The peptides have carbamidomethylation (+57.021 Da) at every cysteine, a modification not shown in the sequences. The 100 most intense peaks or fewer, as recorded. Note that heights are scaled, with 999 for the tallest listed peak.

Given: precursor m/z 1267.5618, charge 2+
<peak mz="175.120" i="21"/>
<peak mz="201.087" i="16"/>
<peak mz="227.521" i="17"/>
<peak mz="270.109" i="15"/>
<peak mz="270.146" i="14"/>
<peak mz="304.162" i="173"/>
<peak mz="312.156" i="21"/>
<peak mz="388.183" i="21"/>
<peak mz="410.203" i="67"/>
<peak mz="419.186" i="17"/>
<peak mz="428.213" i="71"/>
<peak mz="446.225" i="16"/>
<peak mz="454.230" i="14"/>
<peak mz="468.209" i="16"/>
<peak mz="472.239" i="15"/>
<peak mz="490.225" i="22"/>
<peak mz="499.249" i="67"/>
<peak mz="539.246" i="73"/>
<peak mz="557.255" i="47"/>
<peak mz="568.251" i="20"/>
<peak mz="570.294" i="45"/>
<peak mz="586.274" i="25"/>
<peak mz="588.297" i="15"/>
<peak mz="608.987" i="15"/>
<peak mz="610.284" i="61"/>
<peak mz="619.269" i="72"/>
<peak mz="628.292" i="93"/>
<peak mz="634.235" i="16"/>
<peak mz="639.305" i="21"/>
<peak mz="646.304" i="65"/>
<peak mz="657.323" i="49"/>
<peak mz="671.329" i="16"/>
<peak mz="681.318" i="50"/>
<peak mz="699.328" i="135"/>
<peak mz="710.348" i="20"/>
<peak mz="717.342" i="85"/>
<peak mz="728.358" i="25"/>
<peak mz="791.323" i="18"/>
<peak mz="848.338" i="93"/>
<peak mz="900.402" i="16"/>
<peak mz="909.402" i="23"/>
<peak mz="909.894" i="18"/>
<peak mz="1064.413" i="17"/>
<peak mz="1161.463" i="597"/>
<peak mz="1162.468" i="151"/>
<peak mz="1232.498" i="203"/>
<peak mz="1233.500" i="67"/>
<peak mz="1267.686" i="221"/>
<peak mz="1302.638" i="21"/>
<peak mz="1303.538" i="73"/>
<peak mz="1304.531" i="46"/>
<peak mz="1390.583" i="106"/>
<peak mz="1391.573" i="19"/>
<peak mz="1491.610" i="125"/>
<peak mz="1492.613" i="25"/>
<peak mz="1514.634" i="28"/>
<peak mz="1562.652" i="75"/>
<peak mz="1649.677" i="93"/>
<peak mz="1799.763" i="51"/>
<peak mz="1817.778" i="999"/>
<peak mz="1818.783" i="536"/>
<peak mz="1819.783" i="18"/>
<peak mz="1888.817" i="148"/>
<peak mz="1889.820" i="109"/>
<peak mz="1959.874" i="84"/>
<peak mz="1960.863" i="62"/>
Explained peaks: y1 175.120 | y2 304.162 | y3 419.186 | y4 490.225 | y5 619.269 | y7 791.323 | y8 848.338 | y10 1064.413 | y11 1161.463 | y12 1232.498 | y13 1303.538 | y14 1390.583 | y15 1491.610 | y16 1562.652 | y17 1649.677 | y19 1817.778 | y19(2+) 909.402 | y20 1888.817 | y21 1959.874 | b7 646.304 | b8 717.342 | y19-H2O 1799.763 | y19-H2O(2+) 900.402 | b3-H2O 312.156 | b6-H2O 557.255 | b7-H2O 628.292 | b8-H2O 699.328 | EA internal 201.087 | PASAT internal 428.213 | y11 M+1 1162.468 | y12 M+1 1233.500 | y13 M+1 1304.531 | y15 M+1 1492.613 | y19 M+1 1818.783 | y19 M+2 1819.783 | y20 M+1 1889.820 | y21 M+1 1960.863
Rank 1: ESLSSAAAPASATSAAPSEGGDEADER - 99%
Chemical formula: C100H160N30O47; Precursor error: +1.5 ppm; Matched intensity: 82%; Backbone bonds with an ion: 18 of 26; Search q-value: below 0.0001; Precursor neutral mass: 2533.109 Da; Residues the ladder does not order: E1-A6, P9-A10, S18-E19, G21-D22

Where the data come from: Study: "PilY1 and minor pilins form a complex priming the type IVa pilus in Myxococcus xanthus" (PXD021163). The sample was prepared from Myxococcus xanthus DK 1622. Sample conditions: strain: DK1622 derivative. Enzyme used for proteolysis: trypsin. Instrument used: Q Exactive.